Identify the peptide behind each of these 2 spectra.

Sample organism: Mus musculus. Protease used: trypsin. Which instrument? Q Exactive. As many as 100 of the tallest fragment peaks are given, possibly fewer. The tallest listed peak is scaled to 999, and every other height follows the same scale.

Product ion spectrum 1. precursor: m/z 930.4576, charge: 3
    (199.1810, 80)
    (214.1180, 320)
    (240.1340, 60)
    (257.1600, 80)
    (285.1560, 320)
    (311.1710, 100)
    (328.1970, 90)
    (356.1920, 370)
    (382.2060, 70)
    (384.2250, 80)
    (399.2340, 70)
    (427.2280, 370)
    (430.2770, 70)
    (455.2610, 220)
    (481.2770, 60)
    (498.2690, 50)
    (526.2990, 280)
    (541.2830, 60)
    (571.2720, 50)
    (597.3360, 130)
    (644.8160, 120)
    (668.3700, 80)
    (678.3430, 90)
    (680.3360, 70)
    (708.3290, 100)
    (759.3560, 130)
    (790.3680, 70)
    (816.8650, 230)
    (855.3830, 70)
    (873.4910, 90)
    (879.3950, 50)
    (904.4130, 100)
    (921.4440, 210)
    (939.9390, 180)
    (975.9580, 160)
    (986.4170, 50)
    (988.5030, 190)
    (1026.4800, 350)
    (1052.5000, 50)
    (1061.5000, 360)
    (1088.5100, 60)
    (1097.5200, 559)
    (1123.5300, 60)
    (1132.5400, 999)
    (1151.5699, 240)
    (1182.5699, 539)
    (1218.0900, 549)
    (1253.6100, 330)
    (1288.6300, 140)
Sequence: AAAAAAVAAATAAVEGTGGSGGGPHHHHQTR
Conf.: fairly confident
Chemical formula: C115H181N43O39; Monoisotopic mass: 2788.3502 Da; Taxon: Mus musculus; Precursor neutral mass: 2788.351 Da; Order not shown by the fragments: A10-A12, V14-E15, G16-H26, H28-R31
Fragment assignments:
214.1180 b3
257.1600 a4
285.1560 b4
328.1970 a5
356.1920 b5
399.2340 a6
427.2280 b6
526.2990 b7
541.2830 y4
597.3360 b8
668.3700 b9
678.3430 y5
790.3680 y16^2
904.4130 y18^2
939.9390 y19^2
1052.5000 y22-H2O^2
1061.5000 y22^2
1088.5100 y9-H2O
1123.5300 y24-H2O^2
1132.5400 y24^2
1288.6300 y28^2

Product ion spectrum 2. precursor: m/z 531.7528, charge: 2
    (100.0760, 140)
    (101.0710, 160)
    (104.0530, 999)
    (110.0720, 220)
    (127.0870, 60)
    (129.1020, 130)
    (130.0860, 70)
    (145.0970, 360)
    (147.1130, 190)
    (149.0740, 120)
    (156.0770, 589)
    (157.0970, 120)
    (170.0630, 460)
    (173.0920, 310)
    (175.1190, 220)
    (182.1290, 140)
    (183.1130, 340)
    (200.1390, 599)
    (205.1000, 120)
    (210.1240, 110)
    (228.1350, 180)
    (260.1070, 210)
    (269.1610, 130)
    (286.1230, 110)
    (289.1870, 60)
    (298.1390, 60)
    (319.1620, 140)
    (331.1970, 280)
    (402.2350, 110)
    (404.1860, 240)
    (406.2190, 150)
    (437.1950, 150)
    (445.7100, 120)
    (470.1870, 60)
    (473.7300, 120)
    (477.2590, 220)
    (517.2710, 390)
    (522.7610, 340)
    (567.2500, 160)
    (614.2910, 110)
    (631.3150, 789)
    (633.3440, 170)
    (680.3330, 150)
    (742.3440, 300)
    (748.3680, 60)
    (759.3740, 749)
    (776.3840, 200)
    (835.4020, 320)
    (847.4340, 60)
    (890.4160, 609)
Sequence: ATMQNLNDR
Conf.: fairly confident
Chemical formula: C41H71N15O16S; Monoisotopic mass: 1061.4924 Da; Precursor neutral mass: 1061.491 Da; Order not shown by the fragments: A1-T2, N7-D8
Fragment assignments:
101.0710 Q immonium
104.0530 M immonium
145.0970 a2
173.0920 b2
175.1190 y1
200.1390 int NL-CO
228.1350 int NL
260.1070 int MQ
286.1230 b3-H2O
404.1860 y3
437.1950 y7-NH3^2
445.7100 y7^2
517.2710 y4
614.2910 y5-NH3
631.3150 y5
742.3440 y6-NH3
759.3740 y6
890.4160 y7